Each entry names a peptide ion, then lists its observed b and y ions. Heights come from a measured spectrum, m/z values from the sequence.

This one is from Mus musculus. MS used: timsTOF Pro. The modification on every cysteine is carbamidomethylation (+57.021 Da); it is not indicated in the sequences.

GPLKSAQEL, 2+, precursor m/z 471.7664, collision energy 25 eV
389.203 52 y3+
396.261 78 b4+
483.293 30 b5+
554.330 45 b6+
675.367 53 y6+
682.388 92 b7+
788.451 78 y7+
811.431 100 b8+

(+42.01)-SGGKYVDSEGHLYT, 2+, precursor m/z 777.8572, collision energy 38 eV
372.188 47 b4+
396.213 36 y3+
533.272 30 y4+
535.251 31 b5+
590.293 48 y5+
634.320 31 b6+
719.336 40 y6+
749.346 35 b7+
806.368 49 y7+
836.378 29 b8+
921.395 24 y8+
965.421 25 b9+
1020.463 100 y9+
1022.443 29 b10+

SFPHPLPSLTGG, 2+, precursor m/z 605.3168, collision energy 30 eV
469.219 27 b4+
531.277 37 y6+
566.272 85 b5+
644.361 65 y7+
679.356 67 b6+
741.414 52 y8+
776.409 50 b7+
863.441 83 b8+
975.526 61 y10+
976.525 100 b9+
1077.573 27 b10+

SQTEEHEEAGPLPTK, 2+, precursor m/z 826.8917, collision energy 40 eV
345.213 100 y3+
446.188 60 b4+
555.350 78 y5+
575.231 51 b5+
712.290 36 b6+
812.451 57 y8+
841.332 72 b7+
970.375 60 b8+
1041.412 60 b9+
1078.553 54 y10+

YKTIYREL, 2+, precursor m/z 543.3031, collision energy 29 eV
393.213 21 b3+
417.246 21 y3+
506.297 33 b4+
580.309 58 y4+
693.393 42 y5+
794.441 100 y6+
922.536 15 y7+

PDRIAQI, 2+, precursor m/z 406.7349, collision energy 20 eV
331.198 14 y3+
369.188 21 b3+
444.282 10 y4+
482.272 40 b4+
553.309 100 b5+
600.383 27 y5+
681.368 92 b6+
715.410 38 y6+

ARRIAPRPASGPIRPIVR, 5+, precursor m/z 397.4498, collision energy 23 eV
320.716 53 y5++
377.258 49 y6++
384.247 47 b3+
387.271 42 y3+
411.264 44 b7++
425.785 100 y7++
454.295 68 y8++
484.324 70 y4+
497.811 65 y9++
533.330 51 y10++
567.336 52 b11++
581.856 71 y11++
665.421 32 b6+
672.405 51 b13++

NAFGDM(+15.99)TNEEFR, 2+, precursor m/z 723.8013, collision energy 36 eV
322.187 46 y2+
333.156 50 b3+
390.177 48 b4+
451.230 30 y3+
505.204 57 b5+
580.273 58 y4+
652.240 62 b6+
694.315 84 y5+
753.287 34 b7+
795.363 100 y6+
867.330 17 b8+
942.399 30 y7+
1057.426 21 y8+

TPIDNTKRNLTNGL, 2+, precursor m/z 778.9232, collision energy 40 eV
303.166 58 y3+
404.214 100 y4+
427.219 91 b4+
541.262 83 b5+
631.341 27 y6+
642.309 39 b6+
770.404 88 b7+
787.442 60 y7+
915.537 54 y8+
1016.585 14 y9+
1040.548 60 b9+

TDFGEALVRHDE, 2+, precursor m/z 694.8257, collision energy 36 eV
400.146 58 y3+
550.214 49 b5+
556.247 5 y4+
621.251 30 b6+
655.316 100 y5+
734.336 7 b7+
768.400 26 y6+
833.404 26 b8+
839.437 25 y7+
968.480 30 y8+
989.505 22 b9+
1025.501 19 y9+

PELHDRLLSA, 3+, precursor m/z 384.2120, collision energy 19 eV
296.640 66 b5++
340.187 62 b3+
374.690 31 b6++
406.225 61 y7++
431.233 70 b7++
462.767 32 y8++
487.775 83 b8++
527.288 85 y9++
531.291 100 b9++
559.356 21 y5+
592.273 31 b5+
674.383 23 y6+
748.374 35 b6+
811.442 24 y7+
861.458 24 b7+

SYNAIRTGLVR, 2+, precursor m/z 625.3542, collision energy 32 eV
365.146 97 b3+
436.183 68 b4+
444.293 70 y4+
545.341 100 y5+
863.437 26 b8+
885.563 44 y8+
976.521 53 b9+
1075.589 71 b10+

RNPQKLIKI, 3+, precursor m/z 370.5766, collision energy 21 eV
368.204 47 b3+
369.224 52 b6++
373.281 100 y3+
425.767 55 b7++
486.365 56 y4+
489.814 50 b8++
496.263 77 b4+
614.460 37 y5+
624.358 43 b5+
737.442 81 b6+
850.526 33 b7+